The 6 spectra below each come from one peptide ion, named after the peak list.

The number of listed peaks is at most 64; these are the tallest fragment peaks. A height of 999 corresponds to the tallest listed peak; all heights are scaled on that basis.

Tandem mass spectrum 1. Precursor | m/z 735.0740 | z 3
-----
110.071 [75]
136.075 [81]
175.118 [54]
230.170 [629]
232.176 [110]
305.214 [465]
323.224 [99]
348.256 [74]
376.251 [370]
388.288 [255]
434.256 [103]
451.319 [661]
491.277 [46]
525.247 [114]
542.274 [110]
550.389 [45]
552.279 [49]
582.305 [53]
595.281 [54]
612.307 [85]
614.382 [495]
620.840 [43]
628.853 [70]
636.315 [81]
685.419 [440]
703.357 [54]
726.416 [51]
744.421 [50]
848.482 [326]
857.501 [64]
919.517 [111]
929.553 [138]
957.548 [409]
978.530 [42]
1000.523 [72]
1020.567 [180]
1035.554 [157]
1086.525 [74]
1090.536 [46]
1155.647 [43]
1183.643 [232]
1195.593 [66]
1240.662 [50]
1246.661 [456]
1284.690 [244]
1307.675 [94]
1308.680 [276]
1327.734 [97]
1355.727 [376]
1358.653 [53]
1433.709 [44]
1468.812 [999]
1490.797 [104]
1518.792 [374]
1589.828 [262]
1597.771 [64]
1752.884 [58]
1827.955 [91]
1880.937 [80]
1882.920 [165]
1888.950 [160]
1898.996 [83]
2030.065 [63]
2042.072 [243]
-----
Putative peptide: [+304.2071]-AC[+45.9877]K[+304.2071]PETAYAYK[+304.2071], probability 0.90
Labelled peaks:
-----
110.071 [75] [?]
136.075 [81] [imm. Y]
175.118 [54] [?]
230.170 [629] [?]
232.176 [110] [?]
305.214 [465] [cleaved tag]
323.224 [99] [?]
348.256 [74] [a1]
376.251 [370] [b1]
388.288 [255] [?]
434.256 [103] [?]
451.319 [661] [y1]
491.277 [46] [?]
525.247 [114] [b2]
542.274 [110] [?]
550.389 [45] [?]
552.279 [49] [?]
582.305 [53] [internal-C[+45.9877]K[+304.2071]]
595.281 [54] [?]
612.307 [85] [?]
614.382 [495] [y2]
620.840 [43] [?]
628.853 [70] [?]
636.315 [81] [?]
685.419 [440] [y3]
703.357 [54] [?]
726.416 [51] [?]
744.421 [50] [?]
848.482 [326] [y4]
857.501 [64] [?]
919.517 [111] [y5]
929.553 [138] [a3]
957.548 [409] [b3]
978.530 [42] [?]
1000.523 [72] [?]
1020.567 [180] [y6]
1035.554 [157] [?]
1086.525 [74] [?]
1090.536 [46] [?]
1155.647 [43] [a5]
1183.643 [232] [b5]
1195.593 [66] [?]
1240.662 [50] [?]
1246.661 [456] [y8]
1284.690 [244] [b6]
1307.675 [94] [?]
1308.680 [276] [?]
1327.734 [97] [a7]
1355.727 [376] [b7]
1358.653 [53] [?]
1433.709 [44] [?]
1468.812 [999] [?]
1490.797 [104] [a8]
1518.792 [374] [b8]
1589.828 [262] [b9]
1597.771 [64] [?]
1752.884 [58] [b10]
1827.955 [91] [y10]
1880.937 [80] [?]
1882.920 [165] [?]
1888.950 [160] [?]
1898.996 [83] [?]
2030.065 [63] [?]
2042.072 [243] [?]
-----

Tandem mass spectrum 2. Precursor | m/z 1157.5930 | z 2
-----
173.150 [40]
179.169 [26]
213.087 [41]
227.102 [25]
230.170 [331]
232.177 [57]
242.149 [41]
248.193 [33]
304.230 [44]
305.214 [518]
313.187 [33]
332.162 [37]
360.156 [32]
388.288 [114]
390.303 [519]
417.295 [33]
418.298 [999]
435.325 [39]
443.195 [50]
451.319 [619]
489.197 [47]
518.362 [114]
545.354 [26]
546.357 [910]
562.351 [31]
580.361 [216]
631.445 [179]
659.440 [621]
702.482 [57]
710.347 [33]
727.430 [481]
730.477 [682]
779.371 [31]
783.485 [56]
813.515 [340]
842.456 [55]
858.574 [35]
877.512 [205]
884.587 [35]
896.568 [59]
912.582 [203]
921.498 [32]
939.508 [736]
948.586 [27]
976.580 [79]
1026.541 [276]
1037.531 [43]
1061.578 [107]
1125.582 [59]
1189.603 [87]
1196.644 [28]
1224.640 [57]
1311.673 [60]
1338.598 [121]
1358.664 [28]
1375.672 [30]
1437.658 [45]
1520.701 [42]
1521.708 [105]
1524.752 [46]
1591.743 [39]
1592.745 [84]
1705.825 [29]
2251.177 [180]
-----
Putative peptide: [+304.2071]-IQLAM[+15.9949]VC[+45.9877]YSPDFEK[+304.2071], probability 0.90
From protein: Glutathione S-transferase Mu 2 (Gstm2, P15626)
Labelled peaks:
-----
173.150 [40] [?]
179.169 [26] [?]
213.087 [41] [internal-PD]
227.102 [25] [?]
230.170 [331] [?]
232.177 [57] [?]
242.149 [41] [internal-QL]
248.193 [33] [?]
304.230 [44] [?]
305.214 [518] [cleaved tag]
313.187 [33] [internal-QLA]
332.162 [37] [internal-LAM[+15.9949]]
360.156 [32] [internal-PDF]
388.288 [114] [?]
390.303 [519] [a1]
417.295 [33] [?]
418.298 [999] [b1]
435.325 [39] [?]
443.195 [50] [?]
451.319 [619] [y1]
489.197 [47] [internal-PDFE]
518.362 [114] [a2]
545.354 [26] [?]
546.357 [910] [b2]
562.351 [31] [y2-H2O]
580.361 [216] [y2]
631.445 [179] [a3]
659.440 [621] [b3]
702.482 [57] [a4]
710.347 [33] [?]
727.430 [481] [y3]
730.477 [682] [b4]
779.371 [31] [?]
783.485 [56] [?]
813.515 [340] [b5-CH4SO]
842.456 [55] [y4]
858.574 [35] [?]
877.512 [205] [b5]
884.587 [35] [?]
896.568 [59] [?]
912.582 [203] [b6-CH4SO]
921.498 [32] [y5-H2O]
939.508 [736] [y5]
948.586 [27] [a6]
976.580 [79] [b6]
1026.541 [276] [y6]
1037.531 [43] [?]
1061.578 [107] [b7-CH4SO]
1125.582 [59] [b7]
1189.603 [87] [y7]
1196.644 [28] [?]
1224.640 [57] [b8-CH4SO]
1311.673 [60] [b9-CH4SO]
1338.598 [121] [y8]
1358.664 [28] [?]
1375.672 [30] [b9]
1437.658 [45] [y9]
1520.701 [42] [y10-CH4SO]
1521.708 [105] [?]
1524.752 [46] [?]
1591.743 [39] [y11-CH4SO]
1592.745 [84] [?]
1705.825 [29] [?]
2251.177 [180] [?]
-----

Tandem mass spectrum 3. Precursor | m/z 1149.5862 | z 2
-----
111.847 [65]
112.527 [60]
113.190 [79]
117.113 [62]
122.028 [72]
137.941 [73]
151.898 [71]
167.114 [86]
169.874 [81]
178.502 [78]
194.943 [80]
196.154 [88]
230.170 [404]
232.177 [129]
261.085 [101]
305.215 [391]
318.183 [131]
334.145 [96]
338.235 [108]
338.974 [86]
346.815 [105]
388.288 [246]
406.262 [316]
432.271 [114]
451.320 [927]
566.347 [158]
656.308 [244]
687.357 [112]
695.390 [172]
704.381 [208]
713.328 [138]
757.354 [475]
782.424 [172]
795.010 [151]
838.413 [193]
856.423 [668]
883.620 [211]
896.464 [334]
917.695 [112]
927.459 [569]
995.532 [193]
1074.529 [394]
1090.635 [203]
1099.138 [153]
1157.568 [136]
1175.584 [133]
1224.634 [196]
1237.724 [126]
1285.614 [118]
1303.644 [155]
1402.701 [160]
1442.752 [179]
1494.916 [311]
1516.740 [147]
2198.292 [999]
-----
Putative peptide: [+304.2071]-TC[+45.9877]TTVAFTQVNSEDK[+304.2071], probability 0.90
From protein: Large ribosomal subunit protein eL8 (Rpl7a, P12970)
Labelled peaks:
-----
111.847 [65] [?]
112.527 [60] [?]
113.190 [79] [?]
117.113 [62] [?]
122.028 [72] [?]
137.941 [73] [?]
151.898 [71] [?]
167.114 [86] [?]
169.874 [81] [?]
178.502 [78] [?]
194.943 [80] [?]
196.154 [88] [?]
230.170 [404] [?]
232.177 [129] [?]
261.085 [101] [?]
305.215 [391] [cleaved tag]
318.183 [131] [internal-VAF]
334.145 [96] [?]
338.235 [108] [?]
338.974 [86] [?]
346.815 [105] [?]
388.288 [246] [?]
406.262 [316] [b1]
432.271 [114] [?]
451.320 [927] [y1]
566.347 [158] [y2]
656.308 [244] [b3]
687.357 [112] [?]
695.390 [172] [y3]
704.381 [208] [?]
713.328 [138] [?]
757.354 [475] [b4]
782.424 [172] [y4]
795.010 [151] [?]
838.413 [193] [b5-H2O]
856.423 [668] [b5]
883.620 [211] [?]
896.464 [334] [y5]
917.695 [112] [?]
927.459 [569] [b6]
995.532 [193] [y6]
1074.529 [394] [b7]
1090.635 [203] [?]
1099.138 [153] [?]
1157.568 [136] [b8-H2O]
1175.584 [133] [b8]
1224.634 [196] [y8]
1237.724 [126] [?]
1285.614 [118] [b9-H2O]
1303.644 [155] [b9]
1402.701 [160] [b10]
1442.752 [179] [y10]
1494.916 [311] [?]
1516.740 [147] [b11]
2198.292 [999] [?]
-----

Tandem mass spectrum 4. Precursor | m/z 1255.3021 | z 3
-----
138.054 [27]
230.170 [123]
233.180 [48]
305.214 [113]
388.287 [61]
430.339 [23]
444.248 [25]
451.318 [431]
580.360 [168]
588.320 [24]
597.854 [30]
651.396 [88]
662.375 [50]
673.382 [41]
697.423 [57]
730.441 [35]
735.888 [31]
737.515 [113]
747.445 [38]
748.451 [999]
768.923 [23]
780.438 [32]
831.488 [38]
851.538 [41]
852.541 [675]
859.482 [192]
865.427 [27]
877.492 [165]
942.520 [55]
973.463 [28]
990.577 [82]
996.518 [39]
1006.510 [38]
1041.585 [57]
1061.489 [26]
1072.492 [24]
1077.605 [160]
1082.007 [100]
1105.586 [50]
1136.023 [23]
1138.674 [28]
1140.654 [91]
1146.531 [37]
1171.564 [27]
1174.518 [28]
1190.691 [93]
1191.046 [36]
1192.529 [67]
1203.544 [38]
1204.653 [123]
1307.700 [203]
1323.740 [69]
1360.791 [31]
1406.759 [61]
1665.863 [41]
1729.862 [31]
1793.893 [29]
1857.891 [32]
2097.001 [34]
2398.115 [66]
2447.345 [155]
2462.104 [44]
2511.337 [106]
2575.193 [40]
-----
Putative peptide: [TMTpro]-K[TMTpro]DPSTGEM[Oxidation]EEESTDENGLLSLEPAEK[TMTpro], probability 0.99
Elemental formula: C140[13C]21H262N32[15N]6O61S
Monoisotopic mass: 3762.8815 Da
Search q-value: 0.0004
From protein: Cell surface glycoprotein MUC18 (Mcam, Q8R2Y2)
Labelled peaks:
-----
138.054 [27] [?]
230.170 [123] [?]
233.180 [48] [?]
305.214 [113] [cleaved tag]
388.287 [61] [?]
430.339 [23] [?]
444.248 [25] [?]
451.318 [431] [y1]
580.360 [168] [y2]
588.320 [24] [?]
597.854 [30] [b6 2+]
651.396 [88] [y3]
662.375 [50] [b7 2+]
673.382 [41] [?]
697.423 [57] [?]
730.441 [35] [y4-H2O]
735.888 [31] [b8 2+]
737.515 [113] [b1]
747.445 [38] [?]
748.451 [999] [y4]
768.923 [23] [?]
780.438 [32] [?]
831.488 [38] [?]
851.538 [41] [?]
852.541 [675] [b2]
859.482 [192] [y5-H2O]
865.427 [27] [?]
877.492 [165] [y5]
942.520 [55] [?]
973.463 [28] [?]
990.577 [82] [y6]
996.518 [39] [?]
1006.510 [38] [?]
1041.585 [57] [?]
1061.489 [26] [?]
1072.492 [24] [b14-NH3 2+]
1077.605 [160] [y7]
1082.007 [100] [?]
1105.586 [50] [?]
1136.023 [23] [?]
1138.674 [28] [?]
1140.654 [91] [?]
1146.531 [37] [?]
1171.564 [27] [?]
1174.518 [28] [?]
1190.691 [93] [y8]
1191.046 [36] [?]
1192.529 [67] [?]
1203.544 [38] [?]
1204.653 [123] [?]
1307.700 [203] [?]
1323.740 [69] [b7]
1360.791 [31] [y10]
1406.759 [61] [?]
1665.863 [41] [?]
1729.862 [31] [?]
1793.893 [29] [b11-CH4SO]
1857.891 [32] [b11]
2097.001 [34] [b14-CH4SO]
2398.115 [66] [?]
2447.345 [155] [?]
2462.104 [44] [?]
2511.337 [106] [?]
2575.193 [40] [?]
-----

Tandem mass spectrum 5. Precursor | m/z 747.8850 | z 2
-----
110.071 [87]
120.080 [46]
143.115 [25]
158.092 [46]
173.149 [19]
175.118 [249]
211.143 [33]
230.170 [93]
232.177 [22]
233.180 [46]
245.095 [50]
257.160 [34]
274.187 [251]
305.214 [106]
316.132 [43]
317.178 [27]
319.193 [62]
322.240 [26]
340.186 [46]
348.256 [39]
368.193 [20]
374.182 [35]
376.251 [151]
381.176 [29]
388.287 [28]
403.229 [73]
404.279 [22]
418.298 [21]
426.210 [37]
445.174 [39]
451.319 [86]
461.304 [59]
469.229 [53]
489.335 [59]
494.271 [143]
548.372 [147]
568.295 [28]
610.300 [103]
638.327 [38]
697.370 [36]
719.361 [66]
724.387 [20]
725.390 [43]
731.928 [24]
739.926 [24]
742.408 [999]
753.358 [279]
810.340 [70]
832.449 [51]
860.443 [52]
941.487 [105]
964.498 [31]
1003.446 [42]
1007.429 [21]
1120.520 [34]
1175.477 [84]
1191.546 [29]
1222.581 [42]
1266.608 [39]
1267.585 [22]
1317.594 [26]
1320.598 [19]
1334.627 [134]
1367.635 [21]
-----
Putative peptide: [+304.2071]-ALC[+45.9877]DPLEEVR, probability 0.90
From protein: Stalled ribosome sensor GCN1 (Gcn1, E9PVA8)
Labelled peaks:
-----
110.071 [87] [?]
120.080 [46] [?]
143.115 [25] [?]
158.092 [46] [y1-NH3]
173.149 [19] [?]
175.118 [249] [y1]
211.143 [33] [internal-PL]
230.170 [93] [?]
232.177 [22] [?]
233.180 [46] [?]
245.095 [50] [?]
257.160 [34] [y2-NH3]
274.187 [251] [y2]
305.214 [106] [cleaved tag]
316.132 [43] [?]
317.178 [27] [?]
319.193 [62] [?]
322.240 [26] [?]
340.186 [46] [internal-PLE]
348.256 [39] [a1]
368.193 [20] [?]
374.182 [35] [?]
376.251 [151] [b1]
381.176 [29] [?]
388.287 [28] [?]
403.229 [73] [y3]
404.279 [22] [?]
418.298 [21] [?]
426.210 [37] [?]
445.174 [39] [?]
451.319 [86] [?]
461.304 [59] [?]
469.229 [53] [internal-PLEE]
489.335 [59] [b2]
494.271 [143] [?]
548.372 [147] [?]
568.295 [28] [internal-PLEEV]
610.300 [103] [?]
638.327 [38] [b3]
697.370 [36] [?]
719.361 [66] [?]
724.387 [20] [?]
725.390 [43] [?]
731.928 [24] [?]
739.926 [24] [?]
742.408 [999] [y6]
753.358 [279] [b4]
810.340 [70] [?]
832.449 [51] [?]
860.443 [52] [?]
941.487 [105] [?]
964.498 [31] [?]
1003.446 [42] [?]
1007.429 [21] [?]
1120.520 [34] [?]
1175.477 [84] [?]
1191.546 [29] [?]
1222.581 [42] [?]
1266.608 [39] [?]
1267.585 [22] [?]
1317.594 [26] [?]
1320.598 [19] [?]
1334.627 [134] [?]
1367.635 [21] [?]
-----

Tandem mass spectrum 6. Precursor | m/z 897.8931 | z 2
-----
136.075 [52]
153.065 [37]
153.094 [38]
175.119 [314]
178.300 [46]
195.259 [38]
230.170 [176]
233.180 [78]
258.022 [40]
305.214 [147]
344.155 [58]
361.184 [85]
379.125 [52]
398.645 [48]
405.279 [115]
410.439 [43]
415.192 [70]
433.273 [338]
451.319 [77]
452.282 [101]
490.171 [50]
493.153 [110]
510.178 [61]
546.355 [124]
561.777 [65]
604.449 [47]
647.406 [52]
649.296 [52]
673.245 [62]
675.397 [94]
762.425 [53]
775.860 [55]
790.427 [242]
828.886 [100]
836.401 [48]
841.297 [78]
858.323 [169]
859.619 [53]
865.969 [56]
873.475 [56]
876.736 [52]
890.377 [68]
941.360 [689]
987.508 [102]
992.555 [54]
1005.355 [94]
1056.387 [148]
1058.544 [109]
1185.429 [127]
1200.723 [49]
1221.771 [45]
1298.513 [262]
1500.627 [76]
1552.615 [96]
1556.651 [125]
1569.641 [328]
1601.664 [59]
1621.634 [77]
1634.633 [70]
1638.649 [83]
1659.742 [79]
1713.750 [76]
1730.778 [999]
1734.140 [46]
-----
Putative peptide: [+304.2071]-QLEDM[+15.9949]NAYC[+45.9877]GER, probability 0.90
From protein: Myosin-binding protein C, slow-type (Mybpc1, A0A571BEN1)
Labelled peaks:
-----
136.075 [52] [imm. Y]
153.065 [37] [?]
153.094 [38] [?]
175.119 [314] [y1]
178.300 [46] [?]
195.259 [38] [?]
230.170 [176] [?]
233.180 [78] [?]
258.022 [40] [?]
305.214 [147] [cleaved tag]
344.155 [58] [y3-NH3]
361.184 [85] [y3]
379.125 [52] [?]
398.645 [48] [?]
405.279 [115] [a1]
410.439 [43] [?]
415.192 [70] [?]
433.273 [338] [b1]
451.319 [77] [?]
452.282 [101] [?]
490.171 [50] [?]
493.153 [110] [y4-NH3]
510.178 [61] [y4]
546.355 [124] [b2]
561.777 [65] [?]
604.449 [47] [?]
647.406 [52] [a3]
649.296 [52] [?]
673.245 [62] [y5]
675.397 [94] [b3]
762.425 [53] [?]
775.860 [55] [?]
790.427 [242] [b4]
828.886 [100] [?]
836.401 [48] [?]
841.297 [78] [y7-NH3]
858.323 [169] [y7]
859.619 [53] [?]
865.969 [56] [?]
873.475 [56] [?]
876.736 [52] [?]
890.377 [68] [?]
941.360 [689] [y8-CH4SO]
987.508 [102] [b6-CH4SO]
992.555 [54] [?]
1005.355 [94] [y8]
1056.387 [148] [y9-CH4SO]
1058.544 [109] [b7-CH4SO]
1185.429 [127] [y10-CH4SO]
1200.723 [49] [?]
1221.771 [45] [?]
1298.513 [262] [y11-CH4SO]
1500.627 [76] [?]
1552.615 [96] [?]
1556.651 [125] [?]
1569.641 [328] [?]
1601.664 [59] [?]
1621.634 [77] [?]
1634.633 [70] [?]
1638.649 [83] [?]
1659.742 [79] [?]
1713.750 [76] [?]
1730.778 [999] [?]
1734.140 [46] [?]
-----

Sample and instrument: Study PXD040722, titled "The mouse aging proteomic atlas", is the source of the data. Sample source (organism): Mus musculus. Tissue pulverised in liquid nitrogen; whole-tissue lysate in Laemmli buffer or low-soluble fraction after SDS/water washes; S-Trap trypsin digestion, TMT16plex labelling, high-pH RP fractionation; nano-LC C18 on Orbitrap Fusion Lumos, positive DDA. Proteolysis: trypsin. MS used: Orbitrap Fusion Lumos.